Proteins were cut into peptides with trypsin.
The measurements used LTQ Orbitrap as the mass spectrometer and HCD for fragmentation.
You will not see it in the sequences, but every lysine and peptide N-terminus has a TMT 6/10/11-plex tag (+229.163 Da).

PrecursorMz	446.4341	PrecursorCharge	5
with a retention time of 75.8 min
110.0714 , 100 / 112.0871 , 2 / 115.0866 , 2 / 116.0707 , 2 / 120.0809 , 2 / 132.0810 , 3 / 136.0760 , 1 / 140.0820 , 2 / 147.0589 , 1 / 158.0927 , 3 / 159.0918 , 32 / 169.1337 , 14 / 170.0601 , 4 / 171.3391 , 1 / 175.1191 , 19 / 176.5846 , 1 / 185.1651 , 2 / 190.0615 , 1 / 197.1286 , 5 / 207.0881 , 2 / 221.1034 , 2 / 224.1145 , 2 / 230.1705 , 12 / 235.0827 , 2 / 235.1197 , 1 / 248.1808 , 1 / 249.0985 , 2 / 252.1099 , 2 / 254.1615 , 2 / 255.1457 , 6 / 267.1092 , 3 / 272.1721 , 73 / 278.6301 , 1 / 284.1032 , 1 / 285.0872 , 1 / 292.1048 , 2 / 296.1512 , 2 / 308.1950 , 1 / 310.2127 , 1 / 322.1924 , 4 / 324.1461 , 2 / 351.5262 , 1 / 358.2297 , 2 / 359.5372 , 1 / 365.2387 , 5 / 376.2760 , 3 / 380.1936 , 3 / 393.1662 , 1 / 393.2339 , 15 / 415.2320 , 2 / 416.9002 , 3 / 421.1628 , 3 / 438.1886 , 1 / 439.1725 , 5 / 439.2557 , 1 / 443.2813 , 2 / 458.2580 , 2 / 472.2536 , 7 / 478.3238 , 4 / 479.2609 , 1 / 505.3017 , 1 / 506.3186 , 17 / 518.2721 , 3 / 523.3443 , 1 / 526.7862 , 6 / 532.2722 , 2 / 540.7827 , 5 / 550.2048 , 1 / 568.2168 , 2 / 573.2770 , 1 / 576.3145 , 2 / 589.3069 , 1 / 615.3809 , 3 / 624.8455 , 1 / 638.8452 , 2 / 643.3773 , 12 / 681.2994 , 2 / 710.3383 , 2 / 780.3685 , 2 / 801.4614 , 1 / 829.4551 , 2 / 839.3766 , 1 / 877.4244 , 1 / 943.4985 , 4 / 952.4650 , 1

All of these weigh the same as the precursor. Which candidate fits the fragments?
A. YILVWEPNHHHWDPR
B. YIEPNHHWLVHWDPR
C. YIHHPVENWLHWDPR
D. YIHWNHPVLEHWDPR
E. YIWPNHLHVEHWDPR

D fits best. Matched b and y ion counts: 6 for A, 6 for B, 9 for C, 17 for D and 7 for E.

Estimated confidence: firm
Fragment ions:
110.0714 imm. H
112.0871 imm. R-NH3
136.0760 imm. Y
158.0927 y1-NH3
159.0918 imm. W
169.1337 int PV-CO
175.1191 y1
197.1286 int PV
224.1145 int NH-CO
230.1705 whole tag
235.1197 int HP
249.0985 int EH-H2O
252.1099 int NH
254.1615 y2-H2O
255.1457 y2-NH3
267.1092 int EH
272.1721 y2
278.6301 y4-NH3++
296.1512 int HW-CO
310.2127 int PVL
322.1924 b3++
324.1461 int HW
365.2387 a1
380.1936 int LEH
393.2339 b1
415.2320 b4++
438.1886 int HWN
439.1725 int HWD
439.2557 int PVLE
472.2536 b5++
478.3238 a2
479.2609 int VLEH
506.3186 b2
532.2722 b6-NH3++
540.7827 b6++
568.2168 int EHWD
573.2770 y4
576.3145 int PVLEH
589.3069 b7++
615.3809 a3
638.8452 b8++
643.3773 b3
710.3383 y5
801.4614 a4
829.4551 b4
839.3766 y6
943.4985 b5
952.4650 y7